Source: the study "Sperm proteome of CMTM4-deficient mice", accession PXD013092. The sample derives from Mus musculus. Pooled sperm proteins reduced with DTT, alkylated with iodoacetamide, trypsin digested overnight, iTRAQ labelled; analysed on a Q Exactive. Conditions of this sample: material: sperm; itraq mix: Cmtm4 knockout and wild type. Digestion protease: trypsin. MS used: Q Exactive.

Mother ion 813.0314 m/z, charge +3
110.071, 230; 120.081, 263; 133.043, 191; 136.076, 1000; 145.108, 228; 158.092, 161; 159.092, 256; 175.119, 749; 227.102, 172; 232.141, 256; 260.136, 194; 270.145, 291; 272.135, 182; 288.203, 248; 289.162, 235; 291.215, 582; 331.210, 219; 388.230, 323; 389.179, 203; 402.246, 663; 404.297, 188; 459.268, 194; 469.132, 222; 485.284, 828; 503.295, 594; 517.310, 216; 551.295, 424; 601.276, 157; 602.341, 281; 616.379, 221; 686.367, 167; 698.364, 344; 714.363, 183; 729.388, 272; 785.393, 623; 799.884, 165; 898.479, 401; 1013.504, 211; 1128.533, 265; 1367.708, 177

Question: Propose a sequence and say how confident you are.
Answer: [iTRAQ4plex]-SVATPEGEC[Carbamidomethyl]SM[Oxidation]DDLSFYVNR, 0.99

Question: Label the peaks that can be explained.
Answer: imm. F (120.08), imm. C(cam) (133.04), imm. Y (136.08), whole tag (145.11), y1-17 (158.09), y1 (175.12), internal PE (227.10), b1 (232.14), internal ATP (270.15), y2-17 (272.14), y2 (289.16), b2 (331.21), y3 (388.23), b3 (402.25), b4-18 (485.28), b4 (503.30), y4 (551.30), y5 (698.36), b6 (729.39), y6 (785.39), y7 (898.48), y8 (1013.50), y9 (1128.53)

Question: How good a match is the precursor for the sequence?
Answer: m/z (calc) = 813.0305; error = +1.2 ppm.

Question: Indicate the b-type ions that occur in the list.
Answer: b1, b2, b3, b4 and b6.

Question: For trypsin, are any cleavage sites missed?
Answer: The peptide contains none.